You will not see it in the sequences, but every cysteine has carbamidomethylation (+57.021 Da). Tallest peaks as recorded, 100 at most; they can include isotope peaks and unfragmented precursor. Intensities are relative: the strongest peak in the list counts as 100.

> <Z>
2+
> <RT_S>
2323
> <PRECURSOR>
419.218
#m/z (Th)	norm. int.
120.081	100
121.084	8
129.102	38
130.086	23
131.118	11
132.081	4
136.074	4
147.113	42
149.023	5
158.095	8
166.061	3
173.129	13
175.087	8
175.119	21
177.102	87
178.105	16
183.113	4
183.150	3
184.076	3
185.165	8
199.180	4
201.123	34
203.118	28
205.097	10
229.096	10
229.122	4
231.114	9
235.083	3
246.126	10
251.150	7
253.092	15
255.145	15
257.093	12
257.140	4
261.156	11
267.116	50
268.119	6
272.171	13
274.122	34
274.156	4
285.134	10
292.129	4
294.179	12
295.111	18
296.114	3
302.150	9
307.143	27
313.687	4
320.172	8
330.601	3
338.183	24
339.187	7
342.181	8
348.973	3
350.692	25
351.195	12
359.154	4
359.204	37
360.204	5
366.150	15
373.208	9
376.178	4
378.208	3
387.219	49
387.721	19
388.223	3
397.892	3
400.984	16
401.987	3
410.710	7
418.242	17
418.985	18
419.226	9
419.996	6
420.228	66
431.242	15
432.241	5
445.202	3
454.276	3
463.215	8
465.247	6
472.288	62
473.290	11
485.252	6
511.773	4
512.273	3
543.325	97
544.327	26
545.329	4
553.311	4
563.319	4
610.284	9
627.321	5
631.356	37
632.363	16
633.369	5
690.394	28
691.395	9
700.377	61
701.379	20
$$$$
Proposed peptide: M[Oxidation]FALSPR
How sure: confident
Not ruled out: nothing close
Modified residues: oxidation on M1
Elemental formula: C37H60N10O10S
Monoisotopic mass: 836.4215 Da
Explained intensity: 38%
Protein: Complement component c3-1 (C3, F8R8R0)
Observed mass: 836.421 Da
Order taken from the database: none
Assigned peaks: 175.119 is y1, 272.171 is y2, 359.204 is y3, 472.288 is y4, 543.325 is y5, 690.394 is y6, 295.111 is b2, 366.150 is b3, 255.145 is y2-NH3, 342.181 is y3-NH3, 454.276 is y4-H2O, 231.114 is b2-CH4SO, 302.150 is b3-CH4SO, 267.116 is a2, 387.219 is prec-CH4SO^2, 419.226 is internal FALS, 120.081 is immonium F, 121.084 is immonium F M+1, 268.119 is a2 M+1, 296.114 is b2 M+1, 360.204 is y3 M+1, 387.721 is prec-CH4SO^2 M+1, 388.223 is prec-CH4SO^2 M+2, 473.290 is y4 M+1, 691.395 is y6 M+1
Probable second peptide in the scan: GFSLHFK, 2+, precursor 418.23. Ions: 147.113 is y1, 205.097 is b2, 292.129 is b3, 294.179 is y2, 431.242 is y3, 544.327 is y4, 631.356 is y5

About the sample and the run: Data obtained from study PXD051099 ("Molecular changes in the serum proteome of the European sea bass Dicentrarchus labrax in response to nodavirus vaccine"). Derived from Dicentrarchus labrax. Serum proteins run briefly into SDS-PAGE, excised as a single band, trypsin digested; peptides separated by reverse-phase nanoLC (Vanquish Neo) and analysed label-free on an Orbitrap Exploris 480. Sample conditions: material: blood serum. Digest: trypsin. Data were collected on Orbitrap Exploris 480.